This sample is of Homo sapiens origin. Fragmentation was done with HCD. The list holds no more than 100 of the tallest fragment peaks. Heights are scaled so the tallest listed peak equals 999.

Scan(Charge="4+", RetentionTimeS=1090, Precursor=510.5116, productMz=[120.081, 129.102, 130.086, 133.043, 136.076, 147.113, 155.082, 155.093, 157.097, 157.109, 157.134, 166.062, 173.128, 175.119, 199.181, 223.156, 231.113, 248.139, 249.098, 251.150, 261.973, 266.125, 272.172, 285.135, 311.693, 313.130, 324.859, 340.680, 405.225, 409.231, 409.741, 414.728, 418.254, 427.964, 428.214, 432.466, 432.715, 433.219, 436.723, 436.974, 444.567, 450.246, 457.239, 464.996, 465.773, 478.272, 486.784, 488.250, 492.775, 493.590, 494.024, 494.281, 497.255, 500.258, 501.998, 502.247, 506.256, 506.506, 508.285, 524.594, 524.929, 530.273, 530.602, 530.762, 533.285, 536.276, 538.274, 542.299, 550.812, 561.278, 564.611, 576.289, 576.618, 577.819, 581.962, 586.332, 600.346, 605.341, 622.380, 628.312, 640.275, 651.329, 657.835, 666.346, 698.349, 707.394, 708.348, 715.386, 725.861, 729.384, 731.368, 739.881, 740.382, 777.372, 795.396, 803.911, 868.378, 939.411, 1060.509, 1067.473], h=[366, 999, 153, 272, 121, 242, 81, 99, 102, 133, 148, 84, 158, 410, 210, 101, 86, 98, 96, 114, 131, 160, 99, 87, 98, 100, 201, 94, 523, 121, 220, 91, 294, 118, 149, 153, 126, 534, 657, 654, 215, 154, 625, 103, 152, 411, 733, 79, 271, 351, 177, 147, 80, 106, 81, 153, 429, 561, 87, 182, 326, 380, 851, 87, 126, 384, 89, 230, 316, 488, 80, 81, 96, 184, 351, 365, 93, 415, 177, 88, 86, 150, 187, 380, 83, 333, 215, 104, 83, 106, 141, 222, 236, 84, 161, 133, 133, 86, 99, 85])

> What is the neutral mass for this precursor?
(m/z − 1.00728) × 4 = 2038.017 Da.

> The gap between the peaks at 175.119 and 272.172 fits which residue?
The difference is 97.053, which corresponds to proline (P), residue mass 97.053.

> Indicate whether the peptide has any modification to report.
The answer is yes: cyclisation to pyroglutamate on the N-terminus and carbamidomethylation on C7.

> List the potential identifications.
(pyro)-QALHQFC(cam)AQHGRPPRPR (confident, 99%)

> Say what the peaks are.
486.784 -> y8++, 436.723 -> y14++++, 436.974 -> y14++++ 13C, 506.506 -> prec-NH3++++ 13C, 433.219 -> b4, 405.225 -> a4, 561.278 -> b5, 506.256 -> prec-NH3++++, 478.272 -> y8-NH3++, 175.119 -> y1, 536.276 -> y13+++, 666.346 -> y11++, 120.081 -> imm F, 586.332 -> y10++, 581.962 -> y14+++, 493.590 -> y12+++, 550.812 -> y9++, 418.254 -> y7++, 133.043 -> imm C(cam), 740.382 -> y12++ 13C, 542.299 -> y9-NH3++, 739.881 -> y12++, 409.741 -> y7-NH3++, 708.348 -> b6, 444.567 -> y11+++, 324.859 -> y8+++, 657.835 -> y11-NH3++, 577.819 -> y10-NH3++, 622.380 -> y5, 795.396 -> y13-NH3++, 266.125 -> internal-HQ, 450.246 -> internal-ALHQ, 731.368 -> y12-NH3++, 868.378 -> b7, 157.109 -> y1-H2O, 803.911 -> y13++, 533.285 -> a5, 251.150 -> internal-LH, 464.996 -> y15++++, 223.156 -> internal-LH-CO, 272.172 -> y2, 311.693 -> y5++, 939.411 -> b8, 1067.473 -> b9, 155.082 -> a2